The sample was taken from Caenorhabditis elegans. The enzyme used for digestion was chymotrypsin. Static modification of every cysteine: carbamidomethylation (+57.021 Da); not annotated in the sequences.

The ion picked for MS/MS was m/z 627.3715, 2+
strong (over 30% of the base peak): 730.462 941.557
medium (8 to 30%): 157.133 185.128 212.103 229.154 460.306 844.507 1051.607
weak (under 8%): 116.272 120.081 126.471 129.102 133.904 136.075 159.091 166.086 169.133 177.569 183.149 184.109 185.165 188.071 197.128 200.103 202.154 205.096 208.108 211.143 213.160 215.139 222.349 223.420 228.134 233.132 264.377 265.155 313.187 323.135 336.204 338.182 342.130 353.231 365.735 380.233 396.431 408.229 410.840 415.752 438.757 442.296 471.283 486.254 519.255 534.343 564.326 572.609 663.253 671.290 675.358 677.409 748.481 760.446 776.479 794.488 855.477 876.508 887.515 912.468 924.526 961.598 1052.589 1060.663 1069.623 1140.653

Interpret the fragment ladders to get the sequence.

Neutral precursor mass: 1252.728 Da, from m/z 627.3715 at charge 2+.

The y series is read from the C-terminus and starts from water plus a proton (19.018):
y1 166.086: +147.068 = F
y2 265.155: +99.069 = V
y4 534.343: +269.188 = a gap that fits L/I + R (order open)
y6 730.462: +196.119 = a gap that fits P + V (order open)
y7 844.507: +114.045 = N
y8 941.557: +97.050 = P
y9 1069.623: +128.066 = Q
y10 1140.653: +71.030 = A
Taking the last y ion from MH+ leaves 113.08 = L/I

With a proton (1.007) as the starting point, the b ladder from the N-terminus reads:
b2 185.128: +184.121 = a gap that fits A + L/I (order open)
b3 313.187: +128.059 = Q
b ion 876.508: +563.321 = unidentified residues
From the final b ion to the whole peptide (MH+ minus water): 359.22 = unidentified residues

Across the two ladders, b 876.508 to the complement of y 534.343: 156.11 = R
Across the two ladders, b 876.508 to the complement of y 265.155: 113.08 = L/I

Result: LAQPN[196.119 Da]RLVF, incomplete where a mass is shown. Leu and Ile weigh the same, so both are written L.

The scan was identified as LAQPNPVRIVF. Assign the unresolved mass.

PV weighs 196.121, for the gap of 196.119.
The whole peptide comes to 1252.729 Da, against 1252.728 measured.

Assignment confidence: firm
Explained peaks: 166.086 y1; 265.155 y2; 534.343 y4; 730.462 y6; 365.735 y6 2+; 844.507 y7; 941.557 y8; 471.283 y8 2+; 1069.623 y9; 1140.653 y10; 185.128 b2; 313.187 b3; 876.508 b8; 438.757 b8 2+; 924.526 y8-NH3; 1052.589 y9-NH3; 157.133 a2; 169.133 PV-CO internal; 184.109 PN-CO internal; 185.165 IV-CO internal; 197.128 PV internal; 200.103 AQ internal; 212.103 PN internal; 213.160 IV internal; 353.231 PVR internal; 564.326 PNPVR internal; 677.409 PNPVRI internal; 120.081 imm F